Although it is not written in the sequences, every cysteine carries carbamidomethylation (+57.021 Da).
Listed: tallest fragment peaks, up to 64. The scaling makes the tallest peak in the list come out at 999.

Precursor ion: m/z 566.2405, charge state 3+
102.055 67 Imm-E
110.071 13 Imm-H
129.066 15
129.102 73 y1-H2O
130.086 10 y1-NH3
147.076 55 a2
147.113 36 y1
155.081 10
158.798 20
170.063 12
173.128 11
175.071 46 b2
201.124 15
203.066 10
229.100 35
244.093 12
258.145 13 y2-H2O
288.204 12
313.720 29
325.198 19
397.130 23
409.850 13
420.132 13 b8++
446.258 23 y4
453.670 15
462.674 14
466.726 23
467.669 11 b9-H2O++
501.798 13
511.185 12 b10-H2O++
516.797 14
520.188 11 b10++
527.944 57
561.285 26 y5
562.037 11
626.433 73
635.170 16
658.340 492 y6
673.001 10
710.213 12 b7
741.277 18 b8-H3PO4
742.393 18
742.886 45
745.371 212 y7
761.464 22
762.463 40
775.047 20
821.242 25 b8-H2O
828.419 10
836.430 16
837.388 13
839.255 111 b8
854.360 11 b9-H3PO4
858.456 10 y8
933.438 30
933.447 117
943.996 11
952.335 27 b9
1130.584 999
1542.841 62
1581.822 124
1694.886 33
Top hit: SSGHS(ph)SSELSPDAVEK
How sure: 50%
Other contenders: SSGHSS(ph)SELSPDAVEK, probability 35%
Neutral mass: 1695.700 Da

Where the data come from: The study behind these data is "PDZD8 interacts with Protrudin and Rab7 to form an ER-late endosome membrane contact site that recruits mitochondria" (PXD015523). Biological source: Homo sapiens. DSP-crosslinked HCT116 lysates; antibody pull-down on protein G magnetic beads, on-column trypsin digestion, C18 StageTips; 50 cm PepMap column, 140 min gradient, Q Exactive Plus, data-dependent top-10 HCD; MaxQuant/Andromeda peak lists. Conditions of this sample: strain: HCT116; material: cells; treatment: DSP crosslinking; extract: immunoprecipitation, on-bead tryptic digest. Digested with trypsin. The experiment used Q Exactive Plus as its mass spectrometer. The peak lists were processed by MaxQuant, which moves fragments of known charge to their 1+ m/z.